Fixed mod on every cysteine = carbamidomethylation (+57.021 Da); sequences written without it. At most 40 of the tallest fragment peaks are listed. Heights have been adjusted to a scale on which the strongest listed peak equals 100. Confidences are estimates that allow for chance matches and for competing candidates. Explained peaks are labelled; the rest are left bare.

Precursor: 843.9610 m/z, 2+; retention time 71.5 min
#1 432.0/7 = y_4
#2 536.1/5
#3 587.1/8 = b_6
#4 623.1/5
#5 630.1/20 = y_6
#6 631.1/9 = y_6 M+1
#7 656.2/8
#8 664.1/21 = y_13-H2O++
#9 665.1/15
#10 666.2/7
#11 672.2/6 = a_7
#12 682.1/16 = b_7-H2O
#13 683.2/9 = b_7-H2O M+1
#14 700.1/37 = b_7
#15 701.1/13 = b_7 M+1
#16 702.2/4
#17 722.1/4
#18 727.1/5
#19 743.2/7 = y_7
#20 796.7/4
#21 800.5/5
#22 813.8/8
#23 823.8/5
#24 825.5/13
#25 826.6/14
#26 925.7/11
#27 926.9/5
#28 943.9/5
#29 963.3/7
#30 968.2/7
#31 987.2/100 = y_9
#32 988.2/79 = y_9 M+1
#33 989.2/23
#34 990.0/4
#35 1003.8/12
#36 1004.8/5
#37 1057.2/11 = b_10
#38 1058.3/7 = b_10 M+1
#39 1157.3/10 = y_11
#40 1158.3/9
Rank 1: LVESTGIPFLPTPMGK 75%; alternatively LVDTTGIPFLPTPMGK 15%
Precursor neutral mass: 1685.907 Da

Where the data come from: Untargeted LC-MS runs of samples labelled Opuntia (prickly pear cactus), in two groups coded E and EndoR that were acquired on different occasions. Peptides were produced with trypsin as the protease. Fragmentation by CID. Expect fragment mass errors of up to 0.5 m/z.